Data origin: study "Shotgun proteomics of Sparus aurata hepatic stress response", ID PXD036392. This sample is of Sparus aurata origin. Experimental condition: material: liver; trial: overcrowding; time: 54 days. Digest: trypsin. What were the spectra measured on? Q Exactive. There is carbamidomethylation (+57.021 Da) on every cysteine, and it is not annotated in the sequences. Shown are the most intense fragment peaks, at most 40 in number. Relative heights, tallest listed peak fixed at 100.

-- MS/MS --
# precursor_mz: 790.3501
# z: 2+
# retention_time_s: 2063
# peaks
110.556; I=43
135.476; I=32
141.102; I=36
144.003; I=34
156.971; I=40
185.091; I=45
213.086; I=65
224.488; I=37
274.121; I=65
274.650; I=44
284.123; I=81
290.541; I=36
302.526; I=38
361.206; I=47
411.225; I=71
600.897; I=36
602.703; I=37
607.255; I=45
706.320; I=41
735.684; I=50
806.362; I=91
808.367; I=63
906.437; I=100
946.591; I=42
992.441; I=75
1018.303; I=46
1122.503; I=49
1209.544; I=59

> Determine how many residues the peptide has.
15 residues long.

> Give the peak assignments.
{"607.26": "y5", "706.32": "y6 +V", "906.44": "y8 +VT", "1122.50": "y10 +SE", "1209.54": "y11 +S", "213.09": "b2 +DP", "284.12": "b3 +A", "185.09": "a2"}

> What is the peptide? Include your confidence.
DPASSSEVTVETDDK 0.99

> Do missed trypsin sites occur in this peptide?
No.

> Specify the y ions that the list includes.
y5, y6, y8, y10 and y11.